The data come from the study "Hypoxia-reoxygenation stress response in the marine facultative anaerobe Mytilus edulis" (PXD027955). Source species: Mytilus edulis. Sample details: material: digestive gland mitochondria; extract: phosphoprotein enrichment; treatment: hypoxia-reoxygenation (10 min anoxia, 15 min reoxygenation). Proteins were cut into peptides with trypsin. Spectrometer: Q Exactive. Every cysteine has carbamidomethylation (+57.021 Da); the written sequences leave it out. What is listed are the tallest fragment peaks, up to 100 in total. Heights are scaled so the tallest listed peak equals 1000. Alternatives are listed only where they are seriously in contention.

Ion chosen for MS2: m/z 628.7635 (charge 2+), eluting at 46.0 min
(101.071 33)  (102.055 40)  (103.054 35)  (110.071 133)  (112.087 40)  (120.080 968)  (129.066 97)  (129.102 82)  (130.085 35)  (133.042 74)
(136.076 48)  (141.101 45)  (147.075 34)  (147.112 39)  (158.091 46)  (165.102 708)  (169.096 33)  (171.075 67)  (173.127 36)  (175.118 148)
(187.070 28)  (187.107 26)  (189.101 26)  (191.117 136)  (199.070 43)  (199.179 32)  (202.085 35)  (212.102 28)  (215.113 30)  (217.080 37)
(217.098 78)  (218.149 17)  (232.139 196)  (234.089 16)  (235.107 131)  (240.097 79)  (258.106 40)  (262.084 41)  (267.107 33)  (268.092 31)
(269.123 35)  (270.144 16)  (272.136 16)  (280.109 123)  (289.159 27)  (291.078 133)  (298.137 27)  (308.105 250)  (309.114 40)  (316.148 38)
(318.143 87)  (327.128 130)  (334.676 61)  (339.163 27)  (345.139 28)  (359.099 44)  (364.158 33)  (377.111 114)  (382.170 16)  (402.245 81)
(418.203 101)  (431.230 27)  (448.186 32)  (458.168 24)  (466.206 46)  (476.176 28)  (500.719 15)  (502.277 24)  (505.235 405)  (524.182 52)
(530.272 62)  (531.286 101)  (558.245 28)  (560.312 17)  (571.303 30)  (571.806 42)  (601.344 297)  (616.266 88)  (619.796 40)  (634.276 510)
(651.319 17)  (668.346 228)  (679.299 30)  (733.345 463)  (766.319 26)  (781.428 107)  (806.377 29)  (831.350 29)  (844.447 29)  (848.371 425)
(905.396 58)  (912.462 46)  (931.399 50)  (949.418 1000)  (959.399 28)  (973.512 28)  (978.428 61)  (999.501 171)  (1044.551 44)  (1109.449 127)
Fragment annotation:
mz,ion
175.12,y1 +R
232.14,y2 +G
418.20,y4 +GE
505.24,y5 +S
634.28,y6 +E
733.35,y7 +V
848.37,y8 +D
949.42,y9 +T
1109.45,y10 +C
308.11,b2 +FC
524.18,b4 +TD
158.09,y1-NH3
215.11,y2-NH3
616.27,y6-H2O
831.35,y8-NH3
931.40,y9-H2O
466.21,y9-H2O++
280.11,a2
187.07,internal GE
199.07,internal TD-H2O
217.08,internal TD
234.09,internal CT-CO
262.08,internal CT
298.14,internal TDV-H2O
316.15,internal TDV
359.10,internal CTD-H2O
377.11,internal CTD
476.18,internal CTDV
102.06,imm E
112.09,imm R-NH3
120.08,imm F
133.04,imm C(cam)
Interpretation: FCTDVESGEGR
Conf.: 99%
Elemental formula: C50H77N15O21S; Error: -1.2 ppm; Matched intensity: 56%; Backbone bonds with an ion: 9 of 10; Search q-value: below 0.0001; Source protein: GLG1 (MEDL_68489, A0A8S3VRG4); Protein's organism: Mytilus edulis